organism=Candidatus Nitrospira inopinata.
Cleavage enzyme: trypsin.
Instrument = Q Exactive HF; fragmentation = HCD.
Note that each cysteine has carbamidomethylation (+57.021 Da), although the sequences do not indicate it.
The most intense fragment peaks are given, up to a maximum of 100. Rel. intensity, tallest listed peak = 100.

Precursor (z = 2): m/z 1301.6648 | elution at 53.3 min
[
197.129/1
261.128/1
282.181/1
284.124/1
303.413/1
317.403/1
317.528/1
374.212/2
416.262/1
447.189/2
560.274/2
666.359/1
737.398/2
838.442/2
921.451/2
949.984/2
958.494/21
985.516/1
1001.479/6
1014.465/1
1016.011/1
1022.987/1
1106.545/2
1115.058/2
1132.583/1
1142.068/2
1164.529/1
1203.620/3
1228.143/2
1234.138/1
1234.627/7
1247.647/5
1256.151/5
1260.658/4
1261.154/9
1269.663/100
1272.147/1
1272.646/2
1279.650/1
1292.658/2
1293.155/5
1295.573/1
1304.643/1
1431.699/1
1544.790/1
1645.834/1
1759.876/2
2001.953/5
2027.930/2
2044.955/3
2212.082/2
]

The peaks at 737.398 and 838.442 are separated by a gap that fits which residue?
Gap 101.044: threonine (T), residue mass 101.048.

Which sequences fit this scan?
M(+15.99)LLPTDRNTLNNAFFTASYAGLR (confidence 99%)

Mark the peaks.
{"b2-CH4SO": 197.13, "b2": 261.13, "b3": 374.21, "y4": 416.26, "y6": 666.36, "y7": 737.40, "y8": 838.44, "y17-NH3²⁺": 949.98, "y17²⁺": 958.49, "y9": 985.52, "y18²⁺": 1016.01, "y20-NH3²⁺": 1106.55, "y20²⁺": 1115.06, "y10": 1132.58, "y11": 1203.62, "y22²⁺": 1228.14, "prec-CH4SO²⁺": 1269.66, "prec-H2O²⁺": 1292.66, "prec-NH3²⁺": 1293.16, "y13": 1431.70, "y14": 1544.79, "y15": 1645.83, "y16": 1759.88, "y20-NH3": 2212.08}

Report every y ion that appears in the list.
y4, y6, y7, y8, y9, y10, y11, y13, y14, y15, y16, y17, y18, y20 and y22.